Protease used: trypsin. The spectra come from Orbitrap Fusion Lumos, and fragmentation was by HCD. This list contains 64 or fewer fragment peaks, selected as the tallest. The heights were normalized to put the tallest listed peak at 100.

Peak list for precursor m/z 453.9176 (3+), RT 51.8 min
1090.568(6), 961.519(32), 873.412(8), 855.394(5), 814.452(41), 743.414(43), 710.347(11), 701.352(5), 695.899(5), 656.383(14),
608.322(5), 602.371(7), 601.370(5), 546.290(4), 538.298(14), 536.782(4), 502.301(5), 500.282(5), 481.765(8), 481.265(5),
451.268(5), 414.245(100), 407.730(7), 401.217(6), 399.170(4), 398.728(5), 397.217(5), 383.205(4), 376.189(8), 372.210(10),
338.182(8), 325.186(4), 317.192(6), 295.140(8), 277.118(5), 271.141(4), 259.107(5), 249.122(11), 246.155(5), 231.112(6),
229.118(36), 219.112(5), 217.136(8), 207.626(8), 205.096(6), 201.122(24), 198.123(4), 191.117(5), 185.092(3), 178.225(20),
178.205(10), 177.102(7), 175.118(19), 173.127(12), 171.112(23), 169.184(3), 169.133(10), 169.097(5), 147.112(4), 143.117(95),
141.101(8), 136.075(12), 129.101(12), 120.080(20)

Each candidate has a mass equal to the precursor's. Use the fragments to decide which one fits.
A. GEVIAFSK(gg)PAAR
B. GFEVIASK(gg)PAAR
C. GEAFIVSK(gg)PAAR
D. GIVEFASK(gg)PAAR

Candidate D.

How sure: almost certain, 99%
Marked peaks: 120.080 Imm-F; 141.101 internal PA-CO; 143.117 a2; 169.097 internal PA; 171.112 b2; 175.118 y1; 191.117 internal FA-CO; 201.122 internal VE-CO; 207.626 y4²⁺; 219.112 internal FA; 229.118 internal VE; 246.155 y2; 249.122 internal EF-CO; 259.107 internal EF-H2O; 277.118 internal EF; 317.192 y3; 372.210 y6²⁺; 376.189 internal VEF; 383.205 internal ASK(gg)-H2O; 397.217 y4-NH3; 398.728 y7-H2O²⁺; 401.217 internal ASK(gg); 407.730 y7²⁺; 414.245 y4; 481.265 y8²⁺; 536.782 y9-H2O²⁺; 546.290 b5; 656.383 y5; 743.414 y6; 814.452 y7; 961.519 y8; 1090.568 y9